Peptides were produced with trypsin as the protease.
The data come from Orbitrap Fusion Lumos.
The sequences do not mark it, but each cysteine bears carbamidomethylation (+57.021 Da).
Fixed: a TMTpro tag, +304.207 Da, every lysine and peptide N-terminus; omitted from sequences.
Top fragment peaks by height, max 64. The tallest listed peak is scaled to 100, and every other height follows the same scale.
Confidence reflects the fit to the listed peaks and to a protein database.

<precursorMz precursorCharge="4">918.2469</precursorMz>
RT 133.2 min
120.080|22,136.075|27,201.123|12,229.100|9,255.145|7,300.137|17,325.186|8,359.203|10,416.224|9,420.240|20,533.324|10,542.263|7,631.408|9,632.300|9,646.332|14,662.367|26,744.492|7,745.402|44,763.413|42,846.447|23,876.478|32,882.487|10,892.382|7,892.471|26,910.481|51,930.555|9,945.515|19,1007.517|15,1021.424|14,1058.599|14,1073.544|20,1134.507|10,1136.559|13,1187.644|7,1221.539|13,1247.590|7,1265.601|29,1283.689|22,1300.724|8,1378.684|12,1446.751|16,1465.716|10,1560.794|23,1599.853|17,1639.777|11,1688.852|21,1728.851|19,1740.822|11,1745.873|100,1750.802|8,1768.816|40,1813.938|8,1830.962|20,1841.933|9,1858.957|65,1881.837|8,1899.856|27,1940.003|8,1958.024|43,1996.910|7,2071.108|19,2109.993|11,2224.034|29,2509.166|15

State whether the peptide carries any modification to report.
No modifications to list.

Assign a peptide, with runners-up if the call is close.
  VNLIGEHTDYNQGLVLPMALELVTVMVGSPR (prob. 99%)

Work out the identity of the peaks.
1745.873: b13 | 1858.957: b14 | 745.402: y7 | 1958.024: b15 | 136.075: imm. Y | 1560.794: b11 | 846.447: y8 | 1283.689: b9 | 1688.852: b12 | 1830.962: a14 | 945.515: y9 | 2071.108: b16 | 1728.851: b13-NH3 | 300.137: int(PMA) | 1599.853: y15 | 1446.751: b10 | 646.332: y6 | 1058.599: y10 | 201.123: int(VT) | 359.203: y3 | 229.100: int(PM) | 416.224: y4 | 930.555: b6 | 631.408: b3 | 1841.933: b14-NH3 | 1300.724: y12 | 1940.003: b15-H2O | 542.263: int(PMALE) | 1187.644: y11 | 255.145: y2-NH3 | 744.492: b4

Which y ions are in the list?
y3, y4, y6, y7, y8, y9, y10, y11, y12 and y15.

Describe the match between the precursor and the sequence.
The m/z calculates to 918.2471, so the error is -0.3 ppm.

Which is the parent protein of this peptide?
Galactokinase (Galk1, Q9R0N0), residues 38 to 68.

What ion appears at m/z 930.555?
The ion b6 accounts for m/z 930.555: the first 6 residues (VNLIGE), charge 1+.